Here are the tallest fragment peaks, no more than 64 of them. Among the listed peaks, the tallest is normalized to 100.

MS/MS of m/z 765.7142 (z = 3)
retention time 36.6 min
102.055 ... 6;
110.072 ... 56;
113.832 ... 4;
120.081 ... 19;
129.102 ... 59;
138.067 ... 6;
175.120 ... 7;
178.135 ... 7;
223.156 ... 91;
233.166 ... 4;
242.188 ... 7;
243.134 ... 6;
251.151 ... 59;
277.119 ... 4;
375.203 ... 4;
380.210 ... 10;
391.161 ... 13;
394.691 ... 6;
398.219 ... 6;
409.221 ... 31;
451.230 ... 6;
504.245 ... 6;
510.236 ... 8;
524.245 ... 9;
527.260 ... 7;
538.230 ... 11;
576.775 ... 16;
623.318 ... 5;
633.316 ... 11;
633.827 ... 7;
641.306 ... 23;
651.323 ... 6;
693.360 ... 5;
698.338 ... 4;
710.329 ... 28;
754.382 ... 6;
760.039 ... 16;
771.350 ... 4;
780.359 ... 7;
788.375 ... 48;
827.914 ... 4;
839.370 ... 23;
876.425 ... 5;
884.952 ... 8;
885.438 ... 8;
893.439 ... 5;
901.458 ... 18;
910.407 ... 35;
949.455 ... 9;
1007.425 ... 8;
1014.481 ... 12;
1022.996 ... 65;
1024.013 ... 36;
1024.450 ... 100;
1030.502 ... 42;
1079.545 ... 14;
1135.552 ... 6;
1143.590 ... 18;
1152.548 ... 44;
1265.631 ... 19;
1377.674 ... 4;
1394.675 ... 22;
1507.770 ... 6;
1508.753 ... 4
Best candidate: HIFENFIEIKNAEWDSFR - 99%
Mods: none; Calculated mass: 2294.1120 Da; Cleavages seen: 16 of 17; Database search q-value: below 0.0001; From protein: Glutamine synthetase (glnA, O59648); Location: 415-432; Organism: Methanococcus maripaludis; Neutral mass: 2294.121 Da
Annotation: {"Imm-E": 102.055, "Imm-H": 110.072, "Imm-F": 120.081, "y1": 175.120, "a2": 223.156, "IK internal": 242.188, "IE internal": 243.134, "b2": 251.151, "FE internal": 277.119, "NFI internal": 375.203, "b3-H2O": 380.210, "FEN internal": 391.161, "b6++": 394.691, "b3": 398.219, "y3": 409.221, "b7++": 451.230, "IFEN internal": 504.245, "y4": 524.245, "b4": 527.260, "FENF internal": 538.230, "y9++": 576.775, "y10++": 633.316, "b5": 641.306, "b11++": 693.360, "y5": 710.329, "y12++": 754.382, "p-NH3+++": 760.039, "b6-NH3": 771.350, "b6": 788.375, "y13++": 827.914, "y6": 839.370, "y14-NH3++": 876.425, "b7": 901.458, "y7": 910.407, "y15++": 949.455, "y8-NH3": 1007.425, "y16-NH3++": 1014.481, "y16++": 1022.996, "y8": 1024.450, "b8": 1030.502, "y17++": 1079.545, "b9": 1143.590, "y9": 1152.548, "y10": 1265.631, "y11": 1394.675, "y12": 1507.770}

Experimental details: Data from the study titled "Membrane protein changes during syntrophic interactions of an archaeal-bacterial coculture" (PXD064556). Species listed for the study: Nitratidesulfovibrio vulgaris str. Hildenborough and Methanococcus maripaludis S2. Recorded for this sample: treatment: monoculture; material: whole cells; medium: CCMA medium, anaerobic, 37 °C; time: stationary phase. The sample was digested using trypsin. These are HCD spectra acquired on Orbitrap Exploris 480.